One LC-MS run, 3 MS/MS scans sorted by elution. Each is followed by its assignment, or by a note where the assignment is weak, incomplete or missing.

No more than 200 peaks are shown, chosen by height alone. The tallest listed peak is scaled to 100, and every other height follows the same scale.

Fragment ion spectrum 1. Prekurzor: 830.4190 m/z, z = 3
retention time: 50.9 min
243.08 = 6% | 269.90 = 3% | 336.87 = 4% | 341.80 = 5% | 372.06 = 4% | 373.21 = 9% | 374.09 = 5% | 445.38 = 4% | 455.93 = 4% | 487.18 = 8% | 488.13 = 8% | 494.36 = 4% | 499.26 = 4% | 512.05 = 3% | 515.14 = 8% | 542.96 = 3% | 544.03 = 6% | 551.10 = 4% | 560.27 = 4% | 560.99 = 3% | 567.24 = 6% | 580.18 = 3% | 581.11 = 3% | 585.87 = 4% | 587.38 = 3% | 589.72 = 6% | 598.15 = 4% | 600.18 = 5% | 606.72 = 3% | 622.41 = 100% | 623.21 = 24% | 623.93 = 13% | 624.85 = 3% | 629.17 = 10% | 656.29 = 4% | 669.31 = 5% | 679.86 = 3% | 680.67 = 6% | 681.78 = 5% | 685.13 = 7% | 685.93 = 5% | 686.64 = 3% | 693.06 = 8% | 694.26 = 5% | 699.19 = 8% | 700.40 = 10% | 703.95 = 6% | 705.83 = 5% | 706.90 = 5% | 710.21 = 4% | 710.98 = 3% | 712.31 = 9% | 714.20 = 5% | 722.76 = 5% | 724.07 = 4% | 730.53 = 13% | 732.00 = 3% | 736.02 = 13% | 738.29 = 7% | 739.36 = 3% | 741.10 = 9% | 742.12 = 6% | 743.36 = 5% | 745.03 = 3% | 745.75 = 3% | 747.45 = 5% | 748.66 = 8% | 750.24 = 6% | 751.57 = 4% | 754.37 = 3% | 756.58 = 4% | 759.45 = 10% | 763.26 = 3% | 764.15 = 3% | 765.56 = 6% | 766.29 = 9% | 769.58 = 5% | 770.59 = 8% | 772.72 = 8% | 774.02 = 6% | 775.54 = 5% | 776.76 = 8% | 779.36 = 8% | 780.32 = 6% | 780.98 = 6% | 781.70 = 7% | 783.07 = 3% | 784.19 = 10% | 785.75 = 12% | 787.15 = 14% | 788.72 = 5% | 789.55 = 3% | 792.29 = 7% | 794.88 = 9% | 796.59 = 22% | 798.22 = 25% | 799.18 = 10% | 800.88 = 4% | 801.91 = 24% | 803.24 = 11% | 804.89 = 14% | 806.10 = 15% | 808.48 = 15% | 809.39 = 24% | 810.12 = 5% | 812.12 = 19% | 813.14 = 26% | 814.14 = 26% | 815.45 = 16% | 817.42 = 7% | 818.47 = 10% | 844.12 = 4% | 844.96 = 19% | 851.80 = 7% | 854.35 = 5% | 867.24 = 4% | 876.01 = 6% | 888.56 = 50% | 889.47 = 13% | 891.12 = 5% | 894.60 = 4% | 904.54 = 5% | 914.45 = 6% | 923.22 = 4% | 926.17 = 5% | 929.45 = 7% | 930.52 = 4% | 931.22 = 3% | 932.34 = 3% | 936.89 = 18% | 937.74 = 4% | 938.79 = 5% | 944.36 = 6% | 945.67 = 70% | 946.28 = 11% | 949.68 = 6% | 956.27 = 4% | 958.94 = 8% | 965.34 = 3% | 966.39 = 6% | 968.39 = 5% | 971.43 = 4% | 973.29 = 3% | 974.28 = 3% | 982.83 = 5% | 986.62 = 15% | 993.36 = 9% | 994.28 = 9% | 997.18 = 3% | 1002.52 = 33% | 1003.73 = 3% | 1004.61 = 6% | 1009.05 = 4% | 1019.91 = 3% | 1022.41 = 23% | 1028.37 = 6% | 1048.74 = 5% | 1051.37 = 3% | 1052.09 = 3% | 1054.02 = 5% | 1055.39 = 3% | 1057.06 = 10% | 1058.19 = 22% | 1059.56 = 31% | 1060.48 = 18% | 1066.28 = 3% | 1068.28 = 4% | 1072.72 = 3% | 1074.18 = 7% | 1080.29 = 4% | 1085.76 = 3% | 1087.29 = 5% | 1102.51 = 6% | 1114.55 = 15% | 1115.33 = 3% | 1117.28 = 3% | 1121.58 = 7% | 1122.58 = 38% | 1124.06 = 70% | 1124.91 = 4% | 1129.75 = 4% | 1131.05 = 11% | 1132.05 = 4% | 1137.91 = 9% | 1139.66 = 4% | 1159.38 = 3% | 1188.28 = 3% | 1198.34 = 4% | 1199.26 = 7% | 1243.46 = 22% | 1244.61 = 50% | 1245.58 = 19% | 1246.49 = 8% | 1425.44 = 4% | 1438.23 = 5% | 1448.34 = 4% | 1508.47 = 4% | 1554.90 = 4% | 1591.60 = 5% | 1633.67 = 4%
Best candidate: LEERMLSAVSQQVQC[+57.0215]IQ[+0.9840]EALR
Est. probability: 45%
Alternative assignments: LEERMLSAVSQQVQ[+0.9840]C[+57.0215]IQEALR - 40%; LEERMLSAVSQQ[+0.9840]VQC[+57.0215]IQEALR - 5%
The site of the modification is ambiguous.
Explained peaks, assuming the first:
b2+	243.08
b11++	622.41
y6-H2O+	712.31
y6+	730.53
b16++	936.89
b18-H2O++	1057.06
y18++	1059.56
y19++	1124.06
b11+	1244.61

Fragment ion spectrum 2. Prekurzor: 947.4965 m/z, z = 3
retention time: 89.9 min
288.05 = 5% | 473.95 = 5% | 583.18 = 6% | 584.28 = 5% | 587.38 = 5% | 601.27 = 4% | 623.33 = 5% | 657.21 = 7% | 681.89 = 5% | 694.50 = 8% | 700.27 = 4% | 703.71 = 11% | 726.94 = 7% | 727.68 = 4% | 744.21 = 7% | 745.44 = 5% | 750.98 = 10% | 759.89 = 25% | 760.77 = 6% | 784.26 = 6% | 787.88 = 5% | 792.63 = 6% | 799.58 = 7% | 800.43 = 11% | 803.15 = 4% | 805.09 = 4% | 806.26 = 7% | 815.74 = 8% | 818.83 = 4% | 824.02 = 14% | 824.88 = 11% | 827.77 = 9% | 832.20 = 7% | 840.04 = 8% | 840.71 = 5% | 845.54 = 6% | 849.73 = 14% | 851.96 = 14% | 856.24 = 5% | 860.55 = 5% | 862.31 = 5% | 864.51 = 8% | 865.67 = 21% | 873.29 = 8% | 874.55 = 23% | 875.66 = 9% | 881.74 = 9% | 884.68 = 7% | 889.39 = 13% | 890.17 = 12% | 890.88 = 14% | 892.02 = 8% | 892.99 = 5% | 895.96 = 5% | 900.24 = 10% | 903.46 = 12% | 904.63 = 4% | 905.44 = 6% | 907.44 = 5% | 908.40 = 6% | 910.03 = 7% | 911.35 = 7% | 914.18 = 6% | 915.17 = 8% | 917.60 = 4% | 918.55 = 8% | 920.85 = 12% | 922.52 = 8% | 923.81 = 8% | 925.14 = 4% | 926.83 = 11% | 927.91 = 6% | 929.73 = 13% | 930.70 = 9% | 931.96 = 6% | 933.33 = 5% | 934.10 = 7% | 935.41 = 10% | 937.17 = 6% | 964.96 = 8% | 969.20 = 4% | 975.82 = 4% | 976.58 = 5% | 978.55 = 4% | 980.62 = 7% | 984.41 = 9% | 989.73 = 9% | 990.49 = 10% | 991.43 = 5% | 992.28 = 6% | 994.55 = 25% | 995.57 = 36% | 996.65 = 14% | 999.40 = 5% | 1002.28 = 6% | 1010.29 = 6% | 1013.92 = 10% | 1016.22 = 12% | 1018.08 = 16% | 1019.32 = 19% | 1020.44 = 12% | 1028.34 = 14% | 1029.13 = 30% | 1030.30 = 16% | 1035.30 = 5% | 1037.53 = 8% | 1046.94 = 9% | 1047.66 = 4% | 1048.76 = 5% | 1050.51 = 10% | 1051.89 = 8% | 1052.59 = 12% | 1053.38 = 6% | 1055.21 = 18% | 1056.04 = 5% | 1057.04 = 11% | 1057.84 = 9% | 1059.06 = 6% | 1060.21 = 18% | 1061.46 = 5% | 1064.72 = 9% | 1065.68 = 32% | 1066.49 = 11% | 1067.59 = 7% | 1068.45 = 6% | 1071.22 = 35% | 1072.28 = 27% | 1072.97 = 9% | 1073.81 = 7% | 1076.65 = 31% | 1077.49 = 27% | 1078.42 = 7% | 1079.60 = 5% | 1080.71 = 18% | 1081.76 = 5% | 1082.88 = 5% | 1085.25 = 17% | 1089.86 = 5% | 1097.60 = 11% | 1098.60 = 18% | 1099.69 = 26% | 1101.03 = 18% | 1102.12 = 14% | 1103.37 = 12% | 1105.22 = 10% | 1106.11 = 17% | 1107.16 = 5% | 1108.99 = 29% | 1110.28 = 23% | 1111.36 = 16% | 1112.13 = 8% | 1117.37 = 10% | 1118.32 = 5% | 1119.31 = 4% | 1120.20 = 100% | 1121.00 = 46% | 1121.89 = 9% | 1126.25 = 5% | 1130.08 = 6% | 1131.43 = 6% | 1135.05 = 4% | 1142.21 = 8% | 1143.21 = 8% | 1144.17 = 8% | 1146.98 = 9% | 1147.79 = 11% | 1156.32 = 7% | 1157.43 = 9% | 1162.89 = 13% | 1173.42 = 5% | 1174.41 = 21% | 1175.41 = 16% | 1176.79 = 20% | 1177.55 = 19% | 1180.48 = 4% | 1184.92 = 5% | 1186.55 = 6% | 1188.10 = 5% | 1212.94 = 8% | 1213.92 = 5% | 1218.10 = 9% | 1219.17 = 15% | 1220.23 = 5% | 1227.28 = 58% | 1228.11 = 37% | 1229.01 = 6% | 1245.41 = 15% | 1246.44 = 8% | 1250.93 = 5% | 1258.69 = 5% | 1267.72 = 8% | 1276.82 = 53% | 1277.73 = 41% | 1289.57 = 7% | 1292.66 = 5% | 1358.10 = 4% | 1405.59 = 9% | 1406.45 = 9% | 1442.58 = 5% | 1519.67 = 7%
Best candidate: TWVTLSDEQTILPLVDEALQHTTTK isolated at M+1
Est. probability: 90%
Alternative assignments: none in contention
Modified residues: none
Calculated mass: 2838.4651 Da
Explained peaks:
b2+	288.05
y5+	587.38
b5+	601.27
b12++	694.50
y15++ or b15-H2O++	840.04
y16++	890.88
y18++	1019.32
y9+	1028.34
y19++	1076.65
y20++	1120.20
y21++	1176.79
y22++	1227.28
y23++	1276.82

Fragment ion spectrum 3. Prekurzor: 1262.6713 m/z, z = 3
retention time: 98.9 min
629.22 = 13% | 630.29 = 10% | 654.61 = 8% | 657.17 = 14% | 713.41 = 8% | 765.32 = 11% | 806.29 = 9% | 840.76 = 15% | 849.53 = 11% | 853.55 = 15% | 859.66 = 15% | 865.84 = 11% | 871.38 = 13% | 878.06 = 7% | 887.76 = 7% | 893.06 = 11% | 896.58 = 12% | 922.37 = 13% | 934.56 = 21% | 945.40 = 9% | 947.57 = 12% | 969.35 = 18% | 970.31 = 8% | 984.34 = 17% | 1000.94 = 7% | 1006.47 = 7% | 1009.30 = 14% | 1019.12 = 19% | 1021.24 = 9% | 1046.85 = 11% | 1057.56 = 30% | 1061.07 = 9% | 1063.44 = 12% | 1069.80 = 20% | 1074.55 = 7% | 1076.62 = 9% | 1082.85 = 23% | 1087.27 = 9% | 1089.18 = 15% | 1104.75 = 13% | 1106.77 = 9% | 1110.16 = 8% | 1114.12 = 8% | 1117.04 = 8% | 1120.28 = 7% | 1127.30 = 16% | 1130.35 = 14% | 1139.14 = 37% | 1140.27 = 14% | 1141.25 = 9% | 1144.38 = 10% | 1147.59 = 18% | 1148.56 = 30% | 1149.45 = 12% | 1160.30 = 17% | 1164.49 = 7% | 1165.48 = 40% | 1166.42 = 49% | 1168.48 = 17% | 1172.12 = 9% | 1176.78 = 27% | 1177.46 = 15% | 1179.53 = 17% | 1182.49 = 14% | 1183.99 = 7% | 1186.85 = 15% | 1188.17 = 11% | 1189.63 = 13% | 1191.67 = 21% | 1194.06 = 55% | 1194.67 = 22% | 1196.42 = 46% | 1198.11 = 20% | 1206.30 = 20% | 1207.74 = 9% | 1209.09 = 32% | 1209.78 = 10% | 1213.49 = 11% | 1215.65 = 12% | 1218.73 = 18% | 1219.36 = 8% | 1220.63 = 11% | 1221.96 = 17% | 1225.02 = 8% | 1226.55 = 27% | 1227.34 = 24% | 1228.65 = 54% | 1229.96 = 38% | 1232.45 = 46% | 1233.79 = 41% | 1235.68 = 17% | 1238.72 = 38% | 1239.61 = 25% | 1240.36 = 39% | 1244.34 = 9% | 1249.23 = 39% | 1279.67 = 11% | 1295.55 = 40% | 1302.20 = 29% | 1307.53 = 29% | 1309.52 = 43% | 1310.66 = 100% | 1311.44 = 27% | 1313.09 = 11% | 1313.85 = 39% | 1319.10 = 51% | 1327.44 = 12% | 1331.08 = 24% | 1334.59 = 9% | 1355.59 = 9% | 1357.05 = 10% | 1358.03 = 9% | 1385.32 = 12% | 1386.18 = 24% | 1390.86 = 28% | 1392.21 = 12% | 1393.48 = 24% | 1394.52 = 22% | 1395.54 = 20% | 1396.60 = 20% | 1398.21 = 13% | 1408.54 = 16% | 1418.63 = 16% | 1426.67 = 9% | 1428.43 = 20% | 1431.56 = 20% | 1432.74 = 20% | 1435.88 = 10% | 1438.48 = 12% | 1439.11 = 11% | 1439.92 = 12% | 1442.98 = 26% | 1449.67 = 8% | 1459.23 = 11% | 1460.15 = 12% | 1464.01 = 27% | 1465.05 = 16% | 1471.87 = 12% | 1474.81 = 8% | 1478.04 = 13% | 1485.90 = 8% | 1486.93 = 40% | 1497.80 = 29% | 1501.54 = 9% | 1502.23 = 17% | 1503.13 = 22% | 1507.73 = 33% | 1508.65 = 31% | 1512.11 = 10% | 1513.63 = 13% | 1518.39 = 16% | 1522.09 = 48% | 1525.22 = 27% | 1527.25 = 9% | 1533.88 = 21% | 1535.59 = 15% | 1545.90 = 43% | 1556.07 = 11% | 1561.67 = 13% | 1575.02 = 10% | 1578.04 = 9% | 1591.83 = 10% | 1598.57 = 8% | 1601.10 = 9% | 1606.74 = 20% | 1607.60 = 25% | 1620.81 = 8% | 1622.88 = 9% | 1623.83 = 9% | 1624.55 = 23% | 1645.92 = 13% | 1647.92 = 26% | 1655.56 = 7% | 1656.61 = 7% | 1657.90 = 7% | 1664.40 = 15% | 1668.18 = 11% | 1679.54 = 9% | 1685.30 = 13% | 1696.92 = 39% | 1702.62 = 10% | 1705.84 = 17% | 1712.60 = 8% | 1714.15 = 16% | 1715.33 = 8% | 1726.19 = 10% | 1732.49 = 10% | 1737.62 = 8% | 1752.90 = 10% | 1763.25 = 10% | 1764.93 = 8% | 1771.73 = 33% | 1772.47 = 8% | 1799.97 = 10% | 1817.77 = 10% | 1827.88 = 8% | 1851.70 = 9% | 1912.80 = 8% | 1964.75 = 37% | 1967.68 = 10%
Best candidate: KPSPEELDKGIDPDSPLFQAILDNPVVQLGLTNPK isolated at M+1
Est. probability: 85%
Alternative assignments: none in contention
Modified residues: none
Calculated mass: 3783.9935 Da
Explained peaks:
y6+	629.22
y9+	969.35
y9+ isotope	970.31
b9-H2O+	1006.47
y20++	1089.18
y11+	1165.48
b11+	1194.67
b22++	1196.42
y23++	1238.72
y12+	1279.67
b12+	1309.52
b24++	1310.66
y14+	1507.73
y14+ isotope	1508.65
b28++	1522.09
y15+	1620.81
y30++	1623.83
b33++	1771.73

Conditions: The peptides result from digestion with trypsin. Spectra were acquired by CID fragmentation. Expect fragment mass errors of up to 0.5 m/z.